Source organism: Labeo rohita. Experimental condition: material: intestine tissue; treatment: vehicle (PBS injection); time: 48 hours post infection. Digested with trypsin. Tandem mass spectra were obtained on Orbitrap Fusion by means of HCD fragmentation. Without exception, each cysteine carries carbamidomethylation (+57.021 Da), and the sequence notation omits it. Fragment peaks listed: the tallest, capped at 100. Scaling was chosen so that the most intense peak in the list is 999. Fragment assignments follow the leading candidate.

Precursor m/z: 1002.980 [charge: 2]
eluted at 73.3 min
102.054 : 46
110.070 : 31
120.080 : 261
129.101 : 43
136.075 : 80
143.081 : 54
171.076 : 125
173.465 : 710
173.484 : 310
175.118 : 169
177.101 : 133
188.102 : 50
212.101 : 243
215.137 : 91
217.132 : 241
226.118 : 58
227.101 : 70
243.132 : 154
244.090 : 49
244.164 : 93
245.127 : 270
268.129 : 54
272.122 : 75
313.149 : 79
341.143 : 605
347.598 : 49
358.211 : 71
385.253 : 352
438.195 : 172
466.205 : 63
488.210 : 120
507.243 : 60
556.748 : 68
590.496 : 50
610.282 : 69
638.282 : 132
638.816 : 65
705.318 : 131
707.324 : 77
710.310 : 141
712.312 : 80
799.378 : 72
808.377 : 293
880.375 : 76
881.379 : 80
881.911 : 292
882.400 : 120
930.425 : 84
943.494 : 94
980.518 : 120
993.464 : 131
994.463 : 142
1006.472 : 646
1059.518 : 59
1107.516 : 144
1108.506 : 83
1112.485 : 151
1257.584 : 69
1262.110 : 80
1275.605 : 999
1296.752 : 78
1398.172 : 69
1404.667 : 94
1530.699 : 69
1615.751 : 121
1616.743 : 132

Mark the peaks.
a1 (102.054), immonium F (120.080), y1 (175.118), a2 (215.137), b2 (243.132), internal-PNE (341.143), internal-IFP (358.211), internal-PNEP (438.195), internal-FPNE (488.210), y4 (507.243), internal-PNEPAT (610.282), y5 (638.282), b6-18 (712.312), y15-18^2 (799.378), y7 (808.377), y16^2 (881.911), prec-17^2 (994.463), y9 (1006.472), y10 (1107.516), y12-18 (1257.584), y12 (1275.605), y13 (1404.667), y15 (1615.751), y15 isotope (1616.743)

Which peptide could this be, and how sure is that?
  EIFPNEPATPTGIMATCR (almost certain)

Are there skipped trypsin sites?
No missed cleavages.